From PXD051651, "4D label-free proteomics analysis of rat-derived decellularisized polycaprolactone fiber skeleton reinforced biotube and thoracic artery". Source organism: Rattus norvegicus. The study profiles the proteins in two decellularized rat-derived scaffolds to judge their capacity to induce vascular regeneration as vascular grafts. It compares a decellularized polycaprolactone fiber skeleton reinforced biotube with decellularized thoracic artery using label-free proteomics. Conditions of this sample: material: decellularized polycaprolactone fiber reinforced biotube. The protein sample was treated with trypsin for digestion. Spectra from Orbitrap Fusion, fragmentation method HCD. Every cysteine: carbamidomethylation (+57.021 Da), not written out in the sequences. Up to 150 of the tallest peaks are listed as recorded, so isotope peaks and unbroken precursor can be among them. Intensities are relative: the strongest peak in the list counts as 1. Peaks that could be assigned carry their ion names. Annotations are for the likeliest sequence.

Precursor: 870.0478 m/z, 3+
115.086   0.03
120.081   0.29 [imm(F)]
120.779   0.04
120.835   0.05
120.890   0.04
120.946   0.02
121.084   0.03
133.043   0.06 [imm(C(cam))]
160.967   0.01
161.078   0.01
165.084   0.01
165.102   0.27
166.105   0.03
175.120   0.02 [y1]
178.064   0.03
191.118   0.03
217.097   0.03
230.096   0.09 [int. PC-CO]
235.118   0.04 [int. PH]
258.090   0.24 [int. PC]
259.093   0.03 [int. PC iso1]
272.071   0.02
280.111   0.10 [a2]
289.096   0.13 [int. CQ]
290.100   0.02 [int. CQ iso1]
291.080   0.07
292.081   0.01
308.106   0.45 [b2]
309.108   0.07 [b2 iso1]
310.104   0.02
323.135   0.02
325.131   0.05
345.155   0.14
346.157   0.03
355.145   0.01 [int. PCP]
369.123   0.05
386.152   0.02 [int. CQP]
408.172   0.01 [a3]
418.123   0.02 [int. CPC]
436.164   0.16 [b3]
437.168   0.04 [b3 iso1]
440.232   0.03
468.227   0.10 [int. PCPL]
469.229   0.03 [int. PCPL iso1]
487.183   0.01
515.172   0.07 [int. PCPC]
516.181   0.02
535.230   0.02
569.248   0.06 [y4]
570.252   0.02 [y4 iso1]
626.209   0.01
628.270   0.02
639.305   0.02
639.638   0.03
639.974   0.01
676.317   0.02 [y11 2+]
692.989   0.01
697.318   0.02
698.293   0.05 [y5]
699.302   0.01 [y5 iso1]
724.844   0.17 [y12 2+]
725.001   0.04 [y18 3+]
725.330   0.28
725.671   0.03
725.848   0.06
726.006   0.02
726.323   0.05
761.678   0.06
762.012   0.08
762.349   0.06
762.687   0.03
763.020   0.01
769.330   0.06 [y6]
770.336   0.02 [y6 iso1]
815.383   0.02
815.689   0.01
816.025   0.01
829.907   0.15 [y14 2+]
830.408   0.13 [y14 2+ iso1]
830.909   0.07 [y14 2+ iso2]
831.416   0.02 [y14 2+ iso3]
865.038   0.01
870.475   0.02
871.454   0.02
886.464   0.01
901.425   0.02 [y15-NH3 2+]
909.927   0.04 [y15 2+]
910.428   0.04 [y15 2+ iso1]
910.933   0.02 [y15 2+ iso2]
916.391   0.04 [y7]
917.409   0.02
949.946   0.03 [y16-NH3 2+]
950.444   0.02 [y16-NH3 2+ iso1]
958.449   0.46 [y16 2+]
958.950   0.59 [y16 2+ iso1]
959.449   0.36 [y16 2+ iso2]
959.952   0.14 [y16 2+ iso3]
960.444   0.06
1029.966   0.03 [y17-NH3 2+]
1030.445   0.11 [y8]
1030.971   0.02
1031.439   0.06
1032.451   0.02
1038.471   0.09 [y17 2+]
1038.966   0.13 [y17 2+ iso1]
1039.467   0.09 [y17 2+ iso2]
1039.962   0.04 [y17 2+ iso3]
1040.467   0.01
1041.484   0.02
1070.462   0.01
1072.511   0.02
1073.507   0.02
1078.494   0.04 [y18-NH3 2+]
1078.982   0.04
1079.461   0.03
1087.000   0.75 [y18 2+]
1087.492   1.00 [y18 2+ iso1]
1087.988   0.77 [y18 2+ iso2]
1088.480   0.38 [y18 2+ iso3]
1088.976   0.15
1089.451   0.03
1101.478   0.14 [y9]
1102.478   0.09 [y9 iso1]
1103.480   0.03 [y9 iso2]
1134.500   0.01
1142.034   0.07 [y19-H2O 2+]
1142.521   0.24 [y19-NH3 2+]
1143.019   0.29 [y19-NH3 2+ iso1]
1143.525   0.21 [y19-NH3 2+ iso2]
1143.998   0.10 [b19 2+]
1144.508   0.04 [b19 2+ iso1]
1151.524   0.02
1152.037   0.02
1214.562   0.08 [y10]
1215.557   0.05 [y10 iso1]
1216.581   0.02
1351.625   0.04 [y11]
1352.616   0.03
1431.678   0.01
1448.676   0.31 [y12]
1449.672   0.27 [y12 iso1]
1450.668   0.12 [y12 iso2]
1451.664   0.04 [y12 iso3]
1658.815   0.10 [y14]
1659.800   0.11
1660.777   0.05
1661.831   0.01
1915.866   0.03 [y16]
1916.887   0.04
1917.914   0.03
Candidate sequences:
#1 FCQPCPCPLPHLANFAESCFR - 0.99
Modified residues: only the fixed ones; Precursor mass error: -2.4 ppm; Backbone bonds with an ion: 17 of 20; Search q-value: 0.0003; Stretches of unproven order: F1-C2, P8-L9, S18-C19